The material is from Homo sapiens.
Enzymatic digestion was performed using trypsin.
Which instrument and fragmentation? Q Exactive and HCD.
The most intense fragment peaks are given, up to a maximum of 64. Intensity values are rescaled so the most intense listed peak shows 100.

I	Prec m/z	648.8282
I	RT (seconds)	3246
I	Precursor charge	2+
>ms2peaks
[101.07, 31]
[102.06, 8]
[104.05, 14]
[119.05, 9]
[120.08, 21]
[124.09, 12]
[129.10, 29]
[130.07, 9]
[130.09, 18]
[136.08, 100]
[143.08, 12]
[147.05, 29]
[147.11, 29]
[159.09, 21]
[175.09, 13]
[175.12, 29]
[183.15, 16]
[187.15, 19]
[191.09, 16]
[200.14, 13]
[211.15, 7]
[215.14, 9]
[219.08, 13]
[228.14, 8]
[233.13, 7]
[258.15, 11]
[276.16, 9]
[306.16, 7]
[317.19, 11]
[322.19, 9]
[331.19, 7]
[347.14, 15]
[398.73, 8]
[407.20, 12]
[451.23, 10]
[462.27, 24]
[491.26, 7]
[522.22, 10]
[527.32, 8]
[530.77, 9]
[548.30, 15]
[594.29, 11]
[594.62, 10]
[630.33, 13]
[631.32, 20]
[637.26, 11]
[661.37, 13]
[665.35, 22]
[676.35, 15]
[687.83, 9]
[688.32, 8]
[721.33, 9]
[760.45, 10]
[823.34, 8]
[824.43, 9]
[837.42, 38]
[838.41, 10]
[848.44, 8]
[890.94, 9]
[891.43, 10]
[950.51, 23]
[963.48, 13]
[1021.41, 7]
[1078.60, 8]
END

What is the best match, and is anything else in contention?
SMQIGDTIEFR, probability 99%

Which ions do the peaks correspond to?
- Q immonium, 101.07
- E immonium, 102.06
- M immonium, 104.05
- F immonium, 120.08
- y1, 175.12
- a2, 191.09
- b2, 219.08
- y2, 322.19
- b3, 347.14
- y3, 451.23
- y9-H2O++, 530.77
- y5, 665.35
- y7, 837.42
- y8, 950.51

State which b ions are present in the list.
b2 and b3.

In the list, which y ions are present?
y1, y2, y3, y5, y7 and y8.